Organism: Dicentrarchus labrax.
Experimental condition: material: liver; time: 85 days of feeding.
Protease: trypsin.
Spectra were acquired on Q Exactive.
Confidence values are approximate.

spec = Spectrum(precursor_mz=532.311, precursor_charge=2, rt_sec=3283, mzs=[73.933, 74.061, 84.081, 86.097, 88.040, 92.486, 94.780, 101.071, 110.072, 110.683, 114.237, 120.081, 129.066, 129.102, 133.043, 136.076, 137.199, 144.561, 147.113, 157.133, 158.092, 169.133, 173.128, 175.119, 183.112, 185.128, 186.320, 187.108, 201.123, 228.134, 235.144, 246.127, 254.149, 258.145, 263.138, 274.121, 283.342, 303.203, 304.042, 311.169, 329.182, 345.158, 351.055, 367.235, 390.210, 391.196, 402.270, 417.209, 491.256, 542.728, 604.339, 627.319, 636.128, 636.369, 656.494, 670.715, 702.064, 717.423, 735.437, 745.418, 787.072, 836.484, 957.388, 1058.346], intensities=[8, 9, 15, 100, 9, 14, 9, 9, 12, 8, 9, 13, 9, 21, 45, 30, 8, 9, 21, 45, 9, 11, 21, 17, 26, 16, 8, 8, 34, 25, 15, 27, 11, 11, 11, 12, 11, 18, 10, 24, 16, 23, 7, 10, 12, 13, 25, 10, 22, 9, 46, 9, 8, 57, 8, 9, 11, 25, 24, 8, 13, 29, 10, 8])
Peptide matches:
1) AGVTVYAVGVK (confidence 0.99)
Modifications: none
Monoisotopic mass: 1062.6073 Da
Intensity explained: 31%
Bonds covered: 7 of 10
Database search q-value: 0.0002
Protein: Collagen type VI alpha 6 chain (LOC127362922, A0A8P4GET1)
Taxon: Dicentrarchus labrax
Residues whose order the peaks leave open: A1-G2, Y6-A7, G9-V10
Peak labels:
* 74.061 = immonium T
* 84.081 = immonium K-NH3
* 101.071 = a2
* 129.066 = b2
* 129.102 = y1-H2O
* 136.076 = immonium Y
* 147.113 = y1
* 228.134 = b3
* 258.145 = internal-GVT
* 303.203 = y3
* 311.169 = b4-H2O
* 329.182 = b4
* 391.196 = internal-YAVG
* 402.270 = y4
* 636.369 = y6
* 735.437 = y7
* 836.484 = y8
Probable second peptide in the scan: ALC(cam)IITGASR (2+), giving y1 175.119, b2 185.128, b3 345.158, y4 390.210, y5 491.256, y6 604.339, y7 717.423